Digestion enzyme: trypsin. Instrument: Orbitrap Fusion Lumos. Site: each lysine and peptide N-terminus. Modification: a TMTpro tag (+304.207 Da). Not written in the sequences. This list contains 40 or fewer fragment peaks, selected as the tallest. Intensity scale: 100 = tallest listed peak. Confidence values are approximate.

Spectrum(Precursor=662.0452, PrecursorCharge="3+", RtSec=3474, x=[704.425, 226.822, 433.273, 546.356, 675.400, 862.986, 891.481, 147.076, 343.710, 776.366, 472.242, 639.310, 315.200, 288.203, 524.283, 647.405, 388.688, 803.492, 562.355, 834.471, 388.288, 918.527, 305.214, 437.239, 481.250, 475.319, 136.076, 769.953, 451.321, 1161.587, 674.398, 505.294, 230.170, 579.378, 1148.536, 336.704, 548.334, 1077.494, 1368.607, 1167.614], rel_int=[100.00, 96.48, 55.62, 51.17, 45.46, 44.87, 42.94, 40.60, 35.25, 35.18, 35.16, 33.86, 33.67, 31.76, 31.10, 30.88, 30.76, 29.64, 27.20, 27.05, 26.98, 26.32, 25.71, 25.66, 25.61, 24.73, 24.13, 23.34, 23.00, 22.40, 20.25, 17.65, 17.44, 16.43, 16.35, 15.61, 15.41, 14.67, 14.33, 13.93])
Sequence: GAITGVDTSKEGLQ
How sure: confident
Precursor error: +0.2 ppm; Bonds covered: 10 of 13; Peptide ends: one end was not made by the enzyme
Identified fragments:
mz,ion
147.076,y1
305.214,intact tag
433.273,b2
546.356,b3
647.405,b4
704.425,b5
769.953,b10^2
803.492,b6
834.471,b11^2
862.986,b12^2
918.527,b7